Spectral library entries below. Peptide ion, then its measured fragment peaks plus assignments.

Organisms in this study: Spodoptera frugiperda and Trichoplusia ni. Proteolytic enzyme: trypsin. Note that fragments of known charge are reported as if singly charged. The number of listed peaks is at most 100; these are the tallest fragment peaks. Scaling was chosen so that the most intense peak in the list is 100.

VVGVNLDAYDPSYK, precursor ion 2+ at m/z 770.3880
110.072 : 5.33%
120.081 : 5.27%
129.102 : 30.96% (y1-H2O)
130.086 : 4.44% (y1-NH3)
136.076 : 20.69% (Y immonium)
141.102 : 2.02%
147.113 : 10.10% (y1)
155.118 : 2.00%
156.077 : 1.86%
157.097 : 8.53% (internal-VG)
159.077 : 1.51% (internal-DA-CO)
159.092 : 6.05%
167.082 : 3.35% (internal-PS-H2O)
169.097 : 4.07%
169.134 : 1.49%
171.115 : 1.75%
171.149 : 58.30% (a2)
175.119 : 4.69%
183.113 : 2.34%
183.149 : 2.18%
185.092 : 5.69% (internal-PS)
186.124 : 2.15% (internal-VN-CO)
187.072 : 2.63% (internal-DA)
187.145 : 1.63%
193.097 : 1.38%
197.165 : 3.39%
199.144 : 30.22% (b2)
199.181 : 1.85%
200.138 : 7.60% (internal-NL-CO)
201.123 : 2.95% (internal-LD-CO)
203.121 : 1.50%
204.135 : 4.18%
211.144 : 2.40%
212.104 : 1.64%
213.087 : 1.73% (internal-DP)
214.119 : 3.86% (internal-VN)
215.139 : 1.92%
226.119 : 1.84%
227.175 : 1.85%
228.134 : 8.48% (internal-NL)
229.119 : 2.23% (internal-LD)
231.116 : 1.32%
242.186 : 1.41%
249.160 : 5.28%
256.166 : 41.92% (b3)
271.140 : 13.48% (internal-GVN)
277.156 : 2.14%
282.108 : 2.09%
284.198 : 2.27%
292.167 : 2.10% (y2-H2O)
310.176 : 14.61% (y2)
325.188 : 3.07%
327.240 : 9.87%
330.145 : 6.27% (internal-PSY-H2O)
343.161 : 4.73% (internal-NLD)
348.156 : 4.79% (internal-PSY)
355.272 : 3.81%
370.210 : 2.79% (internal-VGVN)
379.196 : 2.89% (y3-H2O)
384.225 : 3.71% (internal-GVNL)
397.210 : 7.27% (y3)
399.226 : 3.13%
407.193 : 2.69%
412.294 : 2.20%
414.198 : 2.60% (internal-NLDA)
424.258 : 5.06%
438.274 : 2.21%
452.253 : 3.09% (b5-NH3)
465.162 : 2.22% (internal-DAYD)
466.272 : 1.57%
476.251 : 9.35% (y4-H2O)
482.228 : 1.94%
483.291 : 1.91%
494.262 : 100.00% (y4)
497.382 : 2.64%
525.376 : 5.53%
530.324 : 2.03%
535.270 : 1.62%
591.281 : 1.36% (y5-H2O)
609.289 : 8.50% (y5)
611.319 : 3.67%
640.402 : 2.67%
658.422 : 1.46%
672.326 : 2.42%
758.458 : 1.31%
772.352 : 6.22% (y6)
843.389 : 13.67% (y7)
856.455 : 1.74%
904.423 : 3.86%
957.493 : 2.20%
958.414 : 21.15% (y8)
1017.512 : 3.52%
1071.497 : 7.30% (y9)
1092.572 : 2.03%
1120.567 : 1.89%
1168.518 : 1.63% (y10-NH3)
1185.544 : 13.51% (y10)
1204.608 : 1.96%
1341.631 : 7.34% (y12)
1541.770 : 2.39%
Match confidence: firm